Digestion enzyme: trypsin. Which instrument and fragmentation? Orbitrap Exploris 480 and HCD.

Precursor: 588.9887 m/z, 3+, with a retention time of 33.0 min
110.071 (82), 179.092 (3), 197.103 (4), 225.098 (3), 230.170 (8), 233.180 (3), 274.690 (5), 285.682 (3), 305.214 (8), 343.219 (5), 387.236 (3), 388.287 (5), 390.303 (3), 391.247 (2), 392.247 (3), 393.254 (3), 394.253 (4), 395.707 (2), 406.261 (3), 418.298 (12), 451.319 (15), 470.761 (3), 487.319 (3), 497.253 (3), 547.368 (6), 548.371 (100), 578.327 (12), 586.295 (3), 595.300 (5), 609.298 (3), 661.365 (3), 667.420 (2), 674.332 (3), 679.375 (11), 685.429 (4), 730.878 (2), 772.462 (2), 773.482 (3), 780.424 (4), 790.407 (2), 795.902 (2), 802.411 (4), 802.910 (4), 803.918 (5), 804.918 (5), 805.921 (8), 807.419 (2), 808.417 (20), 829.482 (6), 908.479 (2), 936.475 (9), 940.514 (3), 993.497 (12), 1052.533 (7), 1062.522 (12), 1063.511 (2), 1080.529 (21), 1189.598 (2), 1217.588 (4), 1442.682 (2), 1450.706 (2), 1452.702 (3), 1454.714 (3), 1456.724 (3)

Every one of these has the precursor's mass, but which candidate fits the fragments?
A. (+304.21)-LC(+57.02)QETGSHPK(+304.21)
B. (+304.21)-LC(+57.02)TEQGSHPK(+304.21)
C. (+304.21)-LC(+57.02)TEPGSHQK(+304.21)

The answer is B, (+304.21)-LC(+57.02)TEQGSHPK(+304.21). Matched b and y ions: 15 for A, 17 for B and 6 for C.

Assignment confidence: high, 99%
Peaks accounted for: 451.319 y1 +K(+304.21) | 548.371 y2 +P | 274.690 y2^2 | 685.429 y3 +H | 343.219 y3^2 | 772.462 y4 +S | 829.482 y5 +G | 674.332 y9^2 | 418.298 b1 +(+304.21)-L | 578.327 b2 +C(+57.02) | 679.375 b3 +T | 808.417 b4 +E | 936.475 b5 +Q | 993.497 b6 +G | 1080.529 b7 +S | 1217.588 b8 +H | 609.298 b8^2 | 667.420 y3-18 | 940.514 y6-17 | 470.761 y6-17^2 | 661.365 b3-18 | 790.407 b4-18 | 1062.522 b7-18 | 1063.511 b7-17 | 390.303 a1 | 780.424 a4 | 908.479 a5 | 1052.533 a7 | 1189.598 a8 | 197.103 internal SH-28 | 225.098 internal SH | 110.071 imm H | 305.214 whole tag